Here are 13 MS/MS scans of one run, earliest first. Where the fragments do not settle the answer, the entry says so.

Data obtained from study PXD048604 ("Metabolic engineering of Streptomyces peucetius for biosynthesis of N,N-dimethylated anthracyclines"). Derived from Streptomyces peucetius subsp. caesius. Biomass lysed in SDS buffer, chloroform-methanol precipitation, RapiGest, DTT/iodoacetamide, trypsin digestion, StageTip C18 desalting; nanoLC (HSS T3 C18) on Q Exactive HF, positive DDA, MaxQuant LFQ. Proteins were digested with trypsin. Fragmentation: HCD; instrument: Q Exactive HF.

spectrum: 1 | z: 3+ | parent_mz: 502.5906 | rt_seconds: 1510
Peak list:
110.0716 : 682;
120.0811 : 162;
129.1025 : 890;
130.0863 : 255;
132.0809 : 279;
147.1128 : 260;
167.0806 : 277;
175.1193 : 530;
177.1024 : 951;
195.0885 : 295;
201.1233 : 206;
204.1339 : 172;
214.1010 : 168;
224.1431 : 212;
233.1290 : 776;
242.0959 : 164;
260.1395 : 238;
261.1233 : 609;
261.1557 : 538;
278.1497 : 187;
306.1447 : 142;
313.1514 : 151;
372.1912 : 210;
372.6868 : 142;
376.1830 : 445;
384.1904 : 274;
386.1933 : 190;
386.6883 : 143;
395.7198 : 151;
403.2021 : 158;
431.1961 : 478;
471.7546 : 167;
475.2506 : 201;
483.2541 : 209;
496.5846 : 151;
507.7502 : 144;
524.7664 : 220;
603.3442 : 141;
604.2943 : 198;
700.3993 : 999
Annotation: {"147.1128": "y1 +K", "204.1339": "y2 +G", "261.1557": "y3 +G", "376.1830": "y4 +N(deam)", "475.2506": "y5 +V", "604.2943": "y6 +E", "524.7664": "y10++", "129.1025": "y1-H2O", "130.0863": "y1-NH3", "242.0959": "b2-H2O", "386.1933": "b7-H2O++", "507.7502": "b9-NH3++", "496.5846": "parent-H2O+++", "110.0716": "imm H"}
Top candidate: QMVVHGHIEVN(deam)GGK
ID confidence: secure

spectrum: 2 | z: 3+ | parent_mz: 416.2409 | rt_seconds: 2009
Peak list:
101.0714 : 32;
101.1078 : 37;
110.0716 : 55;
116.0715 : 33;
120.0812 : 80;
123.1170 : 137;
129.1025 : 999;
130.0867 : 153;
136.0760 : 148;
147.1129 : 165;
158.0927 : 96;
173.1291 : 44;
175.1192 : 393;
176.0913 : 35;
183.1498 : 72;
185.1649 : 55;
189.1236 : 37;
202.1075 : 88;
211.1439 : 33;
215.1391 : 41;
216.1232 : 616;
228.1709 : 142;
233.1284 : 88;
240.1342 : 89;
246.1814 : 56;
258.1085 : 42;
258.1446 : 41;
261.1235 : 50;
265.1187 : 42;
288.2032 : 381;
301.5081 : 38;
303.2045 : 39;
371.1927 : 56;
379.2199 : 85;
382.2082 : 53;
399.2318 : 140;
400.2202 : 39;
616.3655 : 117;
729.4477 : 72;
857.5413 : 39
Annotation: {"147.1129": "y1 +K", "246.1814": "y2 +V", "616.3655": "y6", "729.4477": "y7 +I", "857.5413": "y8 +K", "261.1235": "b2 +PY", "129.1025": "y1-H2O", "130.0867": "y1-NH3", "228.1709": "y2-H2O", "233.1284": "a2", "101.1078": "imm K", "136.0760": "imm Y"}
Top candidate: PYEKIGAELVK
ID confidence: secure

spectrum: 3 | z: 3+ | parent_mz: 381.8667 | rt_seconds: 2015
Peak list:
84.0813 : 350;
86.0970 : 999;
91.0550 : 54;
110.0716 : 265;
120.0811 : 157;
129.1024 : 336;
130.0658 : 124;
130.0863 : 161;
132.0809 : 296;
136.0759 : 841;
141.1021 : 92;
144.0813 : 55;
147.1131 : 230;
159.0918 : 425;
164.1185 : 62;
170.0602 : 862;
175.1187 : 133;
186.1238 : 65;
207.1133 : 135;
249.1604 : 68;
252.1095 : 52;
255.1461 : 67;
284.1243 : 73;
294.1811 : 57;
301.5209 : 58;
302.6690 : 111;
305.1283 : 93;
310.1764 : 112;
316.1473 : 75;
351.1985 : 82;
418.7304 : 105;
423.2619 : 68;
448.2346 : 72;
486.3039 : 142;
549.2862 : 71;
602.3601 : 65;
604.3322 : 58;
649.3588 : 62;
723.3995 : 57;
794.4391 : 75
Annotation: {"147.1131": "y1 +K", "310.1764": "y2 +Y", "423.2619": "y3 +L", "723.3995": "y5 +DK(cam)", "794.4391": "y6 +A", "129.1024": "y1-H2O", "130.0863": "y1-NH3", "84.0813": "imm K-NH3", "86.0970": "imm L/I", "136.0759": "imm Y", "159.0918": "imm W"}
Top candidate: WYADK(cam)LYK
ID confidence: uncertain
Alternatives: WYAD(cam)KLYK, outside chance
Positional isomers that this scan does not fully resolve.

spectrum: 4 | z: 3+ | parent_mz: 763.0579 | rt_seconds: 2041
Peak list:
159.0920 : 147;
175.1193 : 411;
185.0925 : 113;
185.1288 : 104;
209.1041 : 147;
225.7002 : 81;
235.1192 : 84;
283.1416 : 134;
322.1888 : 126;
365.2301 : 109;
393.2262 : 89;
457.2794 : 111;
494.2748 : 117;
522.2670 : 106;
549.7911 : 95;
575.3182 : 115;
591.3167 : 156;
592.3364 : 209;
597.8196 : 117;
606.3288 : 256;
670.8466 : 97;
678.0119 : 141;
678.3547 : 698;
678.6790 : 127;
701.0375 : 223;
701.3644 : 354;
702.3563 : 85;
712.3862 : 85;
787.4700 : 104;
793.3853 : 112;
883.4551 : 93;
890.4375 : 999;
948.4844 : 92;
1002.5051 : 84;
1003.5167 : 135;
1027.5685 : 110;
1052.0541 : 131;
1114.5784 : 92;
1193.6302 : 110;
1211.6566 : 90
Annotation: {"175.1193": "y1 +R", "494.2748": "y4 +GVY", "591.3167": "y5 +P", "678.3547": "y6 +S", "793.3853": "y7 +D", "890.4375": "y8 +P", "1003.5167": "y9 +I", "701.0375": "y19+++", "1002.5051": "b9", "283.1416": "internal PGQ"}
Top candidate: ADPSSYRPKPGQIPDSPGVYR
ID confidence: probable
Probably mixed in: LAAHEVDEKTGPHDLVTIADR [z=3] - b2 185.1288, b4 393.2262, b5 522.2670, y5 575.3182, y7 787.4700, y11 1193.6302

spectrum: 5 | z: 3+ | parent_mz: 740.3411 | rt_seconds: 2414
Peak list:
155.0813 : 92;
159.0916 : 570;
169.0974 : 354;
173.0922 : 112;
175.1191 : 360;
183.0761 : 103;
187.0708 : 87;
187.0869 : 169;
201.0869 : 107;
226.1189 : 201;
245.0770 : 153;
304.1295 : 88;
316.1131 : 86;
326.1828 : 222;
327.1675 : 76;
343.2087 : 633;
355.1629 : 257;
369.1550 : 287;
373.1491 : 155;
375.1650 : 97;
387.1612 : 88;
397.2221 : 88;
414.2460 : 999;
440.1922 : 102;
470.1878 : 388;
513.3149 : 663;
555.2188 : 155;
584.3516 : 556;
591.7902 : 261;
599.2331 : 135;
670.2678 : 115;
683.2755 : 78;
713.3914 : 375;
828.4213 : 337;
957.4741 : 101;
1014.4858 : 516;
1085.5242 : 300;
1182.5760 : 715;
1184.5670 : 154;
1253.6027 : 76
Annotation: {"175.1191": "y1 +R", "343.2087": "y3 +PA", "414.2460": "y4 +A", "513.3149": "y5 +V", "584.3516": "y6 +A", "713.3914": "y7 +E", "828.4213": "y8 +D", "1014.4858": "y10 +GE", "1085.5242": "y11 +A", "1182.5760": "y12 +P", "591.7902": "y12++", "1253.6027": "y13 +A", "201.0869": "b2 +EA", "326.1828": "y3-NH3", "397.2221": "y4-NH3", "183.0761": "b2-H2O", "369.1550": "b3-H2O", "440.1922": "b4-H2O", "555.2188": "b5-H2O", "683.2755": "b7-H2O", "173.0922": "a2", "169.0974": "internal AP", "187.0708": "internal AD", "226.1189": "internal PAG", "245.0770": "internal ED", "316.1131": "internal DEA", "355.1629": "internal PAGE", "373.1491": "internal WAD", "470.1878": "internal PAGED", "599.2331": "internal PAGEDE", "159.0916": "imm W"}
Top candidate: EAWADAGYTAPAGEDEAVAPAR at M+1
ID confidence: secure

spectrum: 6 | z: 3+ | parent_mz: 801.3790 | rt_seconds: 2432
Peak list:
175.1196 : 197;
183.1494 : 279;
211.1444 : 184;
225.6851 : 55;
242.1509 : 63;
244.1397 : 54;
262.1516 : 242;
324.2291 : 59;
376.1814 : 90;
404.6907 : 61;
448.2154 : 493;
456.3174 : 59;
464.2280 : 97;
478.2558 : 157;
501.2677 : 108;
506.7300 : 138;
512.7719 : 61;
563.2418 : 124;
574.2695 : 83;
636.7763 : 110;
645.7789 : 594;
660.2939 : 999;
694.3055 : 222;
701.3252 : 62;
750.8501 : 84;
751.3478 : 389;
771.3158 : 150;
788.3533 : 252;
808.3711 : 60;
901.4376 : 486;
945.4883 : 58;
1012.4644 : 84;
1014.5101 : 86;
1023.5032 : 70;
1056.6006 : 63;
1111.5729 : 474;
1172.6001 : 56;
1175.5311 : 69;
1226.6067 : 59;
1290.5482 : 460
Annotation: {"175.1196": "y1 +R", "262.1516": "y2 +S", "448.2154": "y4 +GE", "563.2418": "y5 +D", "660.2939": "y6 +P", "788.3533": "y7 +Q", "901.4376": "y8 +L", "1014.5101": "y9 +I", "1111.5729": "y10 +P", "1226.6067": "y11 +D", "244.1397": "b2 +RS", "478.2558": "b4 +PH", "751.3478": "b7 +GTN(deam)", "376.1814": "b7++", "808.3711": "b8 +G", "404.6907": "b8++", "1012.4644": "b10 +FG", "506.7300": "b10++", "1175.5311": "b11 +Y", "1290.5482": "b12 +D", "645.7789": "b12++", "694.3055": "b13++ +P", "750.8501": "b14++ +I", "636.7763": "b12-H2O++", "183.1494": "internal PI-CO", "211.1444": "internal PI", "242.1509": "internal LQ", "324.2291": "internal PIL"}
Top candidate: RSPHGTN(deam)GFGYDPILQPDGESR at M+1
ID confidence: probable

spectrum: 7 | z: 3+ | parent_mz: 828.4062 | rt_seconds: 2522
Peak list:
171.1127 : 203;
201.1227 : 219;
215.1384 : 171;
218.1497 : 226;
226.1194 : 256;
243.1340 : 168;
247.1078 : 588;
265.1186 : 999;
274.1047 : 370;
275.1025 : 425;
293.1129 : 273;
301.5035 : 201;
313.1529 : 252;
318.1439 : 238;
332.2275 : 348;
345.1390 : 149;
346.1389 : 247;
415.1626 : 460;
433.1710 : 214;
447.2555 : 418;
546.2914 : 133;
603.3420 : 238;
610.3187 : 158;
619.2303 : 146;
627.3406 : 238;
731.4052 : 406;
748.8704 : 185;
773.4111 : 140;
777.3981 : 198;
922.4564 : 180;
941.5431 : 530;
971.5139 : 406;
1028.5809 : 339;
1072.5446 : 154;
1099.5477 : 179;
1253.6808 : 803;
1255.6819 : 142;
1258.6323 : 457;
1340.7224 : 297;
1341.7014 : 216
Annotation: {"332.2275": "y3 +GKK", "447.2555": "y4 +N(deam)", "603.3420": "y6 +GV", "731.4052": "y8 +GA", "941.5431": "y10 +PL", "1028.5809": "y11 +S", "1253.6808": "y13 +PQ", "627.3406": "y13++", "1340.7224": "y14 +S", "293.1129": "b2 +EY", "275.1025": "b2-H2O", "346.1389": "b3-H2O", "433.1710": "b4-H2O", "619.2303": "b6-H2O", "265.1186": "a2", "171.1127": "internal LG", "215.1384": "internal IE-CO", "226.1194": "internal PQ", "243.1340": "internal IE", "274.1047": "internal SAD", "313.1529": "internal SPQ", "345.1390": "internal ASAD"}
Top candidate: EYASADIETYSPQSPLGAGVN(deam)GKK
ID confidence: probable

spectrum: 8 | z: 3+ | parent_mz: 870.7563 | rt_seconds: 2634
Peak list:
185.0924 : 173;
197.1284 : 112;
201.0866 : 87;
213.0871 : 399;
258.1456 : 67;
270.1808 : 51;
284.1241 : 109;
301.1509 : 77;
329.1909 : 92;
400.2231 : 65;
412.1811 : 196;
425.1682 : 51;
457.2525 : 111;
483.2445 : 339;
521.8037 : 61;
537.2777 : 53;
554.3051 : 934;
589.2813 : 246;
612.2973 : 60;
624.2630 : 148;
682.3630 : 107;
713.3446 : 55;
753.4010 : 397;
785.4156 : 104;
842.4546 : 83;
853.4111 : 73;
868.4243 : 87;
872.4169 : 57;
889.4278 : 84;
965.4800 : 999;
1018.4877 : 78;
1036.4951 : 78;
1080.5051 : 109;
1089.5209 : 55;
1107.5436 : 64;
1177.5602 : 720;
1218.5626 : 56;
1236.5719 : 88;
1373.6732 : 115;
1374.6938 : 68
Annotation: {"329.1909": "y3 +GRP", "457.2525": "y5 +GA", "554.3051": "y6 +P", "682.3630": "y7 +Q", "753.4010": "y8 +A", "868.4243": "y9 +D", "965.4800": "y10 +P", "483.2445": "y10++", "1080.5051": "y11 +D", "1177.5602": "y12 +P", "589.2813": "y12++", "1373.6732": "y14 +PV", "258.1456": "b3 +TGV", "400.2231": "b5 +AA", "889.4278": "b10", "1036.4951": "b11 +F", "1107.5436": "b12 +A", "1236.5719": "b13 +E", "537.2777": "y6-NH3", "612.2973": "b7-H2O", "713.3446": "b8-H2O", "1018.4877": "b11-H2O", "1089.5209": "b12-H2O", "1218.5626": "b13-H2O", "185.0924": "internal PD-CO", "197.1284": "internal PV", "201.0866": "internal AE", "213.0871": "internal PD", "284.1241": "internal PDA", "412.1811": "internal PDAQ", "425.1682": "internal PDPD", "624.2630": "internal PDPDAQ"}
Top candidate: TGVAATETSAFAEPVPDPDAQPGAGRP at M+1
ID confidence: secure

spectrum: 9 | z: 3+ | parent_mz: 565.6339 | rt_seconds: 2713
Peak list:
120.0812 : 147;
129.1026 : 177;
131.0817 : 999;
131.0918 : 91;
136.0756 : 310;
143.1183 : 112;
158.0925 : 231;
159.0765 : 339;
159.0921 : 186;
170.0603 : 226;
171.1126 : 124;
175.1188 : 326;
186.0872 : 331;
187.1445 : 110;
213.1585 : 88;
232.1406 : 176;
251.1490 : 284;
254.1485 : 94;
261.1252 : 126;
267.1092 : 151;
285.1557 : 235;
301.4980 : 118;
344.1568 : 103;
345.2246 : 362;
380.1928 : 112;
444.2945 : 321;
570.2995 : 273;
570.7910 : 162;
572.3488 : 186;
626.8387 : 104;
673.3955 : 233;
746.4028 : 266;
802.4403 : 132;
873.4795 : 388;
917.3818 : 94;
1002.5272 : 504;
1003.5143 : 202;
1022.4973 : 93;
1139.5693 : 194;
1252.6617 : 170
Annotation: {"175.1188": "y1 +R", "232.1406": "y2 +G", "345.2246": "y3 +L", "444.2945": "y4 +V", "572.3488": "y5 +Q", "673.3955": "y6 +T", "802.4403": "y7 +E", "873.4795": "y8 +A", "1002.5272": "y9 +E", "1139.5693": "y10 +H", "570.2995": "y10++", "1252.6617": "y11 +L", "626.8387": "y11++", "159.0765": "b2 +SA", "344.1568": "b4 +NA", "1022.4973": "b10", "158.0925": "y1-NH3", "131.0817": "a2", "143.1183": "internal AV-CO", "171.1126": "internal AV", "186.0872": "internal AN", "213.1585": "internal VL", "251.1490": "internal LH", "267.1092": "internal HE", "285.1557": "internal NAV", "380.1928": "internal LHE"}
Top candidate: SANAVLHEAETQVLGR
ID confidence: secure

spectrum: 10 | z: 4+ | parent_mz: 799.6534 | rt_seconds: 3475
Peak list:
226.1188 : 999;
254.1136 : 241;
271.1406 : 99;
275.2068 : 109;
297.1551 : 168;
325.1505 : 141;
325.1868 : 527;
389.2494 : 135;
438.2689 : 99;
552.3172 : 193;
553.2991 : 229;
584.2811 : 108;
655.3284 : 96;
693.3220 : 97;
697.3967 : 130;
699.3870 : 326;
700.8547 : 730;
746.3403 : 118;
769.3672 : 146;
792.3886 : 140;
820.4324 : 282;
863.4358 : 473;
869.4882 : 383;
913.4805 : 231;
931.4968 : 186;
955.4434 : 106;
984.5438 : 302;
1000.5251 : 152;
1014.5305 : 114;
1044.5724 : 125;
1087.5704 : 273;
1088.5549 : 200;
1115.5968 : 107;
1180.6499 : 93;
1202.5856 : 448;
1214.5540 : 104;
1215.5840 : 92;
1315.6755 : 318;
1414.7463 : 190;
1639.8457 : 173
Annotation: {"275.2068": "y2 +KK", "389.2494": "y3 +N", "552.3172": "y4 +Y", "699.3870": "y5 +F", "869.4882": "y7 +GI", "1000.5251": "y8 +M", "1087.5704": "y9 +S", "1202.5856": "y10 +D", "1315.6755": "y11 +I", "1414.7463": "y12 +V", "1639.8457": "y14 +PQ", "820.4324": "y14++", "271.1406": "b3 +QAA", "693.3220": "b13++", "254.1136": "b3-NH3", "325.1505": "b4-NH3", "746.3403": "b8-H2O", "769.3672": "b15-H2O++", "226.1188": "internal PQ", "325.1868": "internal VPQ", "438.2689": "internal PQVI", "553.2991": "internal PQVID"}
Top candidate: QAAASTAYNDKTYAVPQVIDSMGIFYNKK at M+1
ID confidence: probable

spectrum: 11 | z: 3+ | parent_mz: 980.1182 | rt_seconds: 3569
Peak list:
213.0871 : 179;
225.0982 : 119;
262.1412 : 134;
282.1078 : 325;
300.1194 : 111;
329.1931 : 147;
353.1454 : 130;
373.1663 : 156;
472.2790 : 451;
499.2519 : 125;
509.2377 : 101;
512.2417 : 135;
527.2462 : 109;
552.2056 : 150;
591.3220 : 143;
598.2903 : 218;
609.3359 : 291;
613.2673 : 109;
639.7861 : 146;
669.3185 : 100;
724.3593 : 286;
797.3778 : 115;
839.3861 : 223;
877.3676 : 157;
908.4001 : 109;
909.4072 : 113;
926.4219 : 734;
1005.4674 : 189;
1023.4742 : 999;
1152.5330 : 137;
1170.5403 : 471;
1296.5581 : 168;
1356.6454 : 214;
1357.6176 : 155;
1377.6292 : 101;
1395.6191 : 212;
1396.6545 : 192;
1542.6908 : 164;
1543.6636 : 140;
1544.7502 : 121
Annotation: {"262.1412": "y2 +DK", "472.2790": "y4 +PL", "609.3359": "y5 +H", "724.3593": "y6 +D", "839.3861": "y7 +N(deam)", "512.2417": "y9++ +PS", "1170.5403": "y10 +F", "1356.6454": "y11 +W", "1542.6908": "y12 +W", "527.2462": "b6", "598.2903": "b7 +A", "669.3185": "b8 +A", "797.3778": "b9 +Q", "926.4219": "b10 +E", "1023.4742": "b11 +P", "1296.5581": "b14 +DSA", "1395.6191": "b15 +V", "591.3220": "y5-H2O", "1152.5330": "y10-H2O", "353.1454": "b4-H2O", "509.2377": "b6-H2O", "908.4001": "b10-H2O", "909.4072": "b10-NH3", "1005.4674": "b11-H2O", "1377.6292": "b15-H2O", "499.2519": "a6", "213.0871": "internal PD", "282.1078": "internal PDS-H2O", "300.1194": "internal PDS", "373.1663": "internal WW", "552.2056": "internal PSN(deam)DH"}
Top candidate: TPDGGVAAQEPDSAVWWFPSN(deam)DHPLDK at M+1
ID confidence: probable

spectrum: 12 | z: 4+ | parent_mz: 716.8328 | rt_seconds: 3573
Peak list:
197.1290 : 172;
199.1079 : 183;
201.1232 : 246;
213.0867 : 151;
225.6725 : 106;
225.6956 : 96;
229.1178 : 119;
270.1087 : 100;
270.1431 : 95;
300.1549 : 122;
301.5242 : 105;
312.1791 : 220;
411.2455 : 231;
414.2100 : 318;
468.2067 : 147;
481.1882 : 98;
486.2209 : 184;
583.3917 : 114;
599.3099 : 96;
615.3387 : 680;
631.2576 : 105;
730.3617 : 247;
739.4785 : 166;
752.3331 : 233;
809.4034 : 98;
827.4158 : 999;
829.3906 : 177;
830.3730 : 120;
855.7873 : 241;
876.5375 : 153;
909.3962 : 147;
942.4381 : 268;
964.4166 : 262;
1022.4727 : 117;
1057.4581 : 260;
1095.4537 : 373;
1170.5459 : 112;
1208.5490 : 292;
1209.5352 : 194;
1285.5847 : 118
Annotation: {"312.1791": "y2 +HR", "411.2455": "y3 +V", "615.3387": "y5 +GF", "730.3617": "y6 +D", "827.4158": "y7 +P", "414.2100": "y7++", "942.4381": "y8 +D", "1057.4581": "y9 +D", "1170.5459": "y10 +L", "1285.5847": "y11 +D", "300.1549": "b3 +DAL", "752.3331": "b6 +WEH", "964.4166": "b8 +PD", "1095.4537": "b9 +M", "1208.5490": "b10 +L", "809.4034": "y7-H2O", "199.1079": "internal PT", "201.1232": "internal DL-CO", "213.0867": "internal PD", "229.1178": "internal DL", "270.1087": "internal PDG", "270.1431": "internal PTA", "481.1882": "internal HPDM", "486.2209": "internal PTATD"}
Top candidate: DALWEHPDMLPTATDLDDPDGFVHR at M+1
ID confidence: secure

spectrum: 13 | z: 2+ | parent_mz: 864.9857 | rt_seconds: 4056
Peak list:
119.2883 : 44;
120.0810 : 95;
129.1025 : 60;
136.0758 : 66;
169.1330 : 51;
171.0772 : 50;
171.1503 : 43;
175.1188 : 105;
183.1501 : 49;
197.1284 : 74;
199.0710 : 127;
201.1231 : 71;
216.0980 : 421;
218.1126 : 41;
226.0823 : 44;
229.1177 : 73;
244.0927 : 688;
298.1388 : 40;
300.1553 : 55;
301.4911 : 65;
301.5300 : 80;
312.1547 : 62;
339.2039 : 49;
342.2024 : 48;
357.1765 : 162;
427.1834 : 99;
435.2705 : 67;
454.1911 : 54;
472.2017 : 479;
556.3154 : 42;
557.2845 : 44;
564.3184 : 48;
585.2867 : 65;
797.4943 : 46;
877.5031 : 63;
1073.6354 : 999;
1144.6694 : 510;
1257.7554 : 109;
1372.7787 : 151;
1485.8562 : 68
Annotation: {"175.1188": "y1 +R", "435.2705": "y3 +FL", "564.3184": "y4 +E", "877.5031": "y7 +TLV", "1073.6354": "y9 +PV", "1144.6694": "y10 +A", "1257.7554": "y11 +I", "1372.7787": "y12 +D", "1485.8562": "y13 +L", "244.0927": "b2 +(cam)-GE", "357.1765": "b3 +L", "472.2017": "b4 +D", "585.2867": "b5 +I", "226.0823": "b2-H2O", "454.1911": "b4-H2O", "216.0980": "a2", "169.1330": "internal PV-CO", "197.1284": "internal PV", "201.1231": "internal VT", "229.1177": "internal LD", "300.1553": "internal DIA", "342.2024": "internal LDI", "120.0810": "imm F"}
Top candidate: (cam)-GELDIAPVTLVEFLR
ID confidence: uncertain
Alternatives: GE(cam)LDIAPVTLVEFLR, outside chance
Positional isomers that this scan does not fully resolve.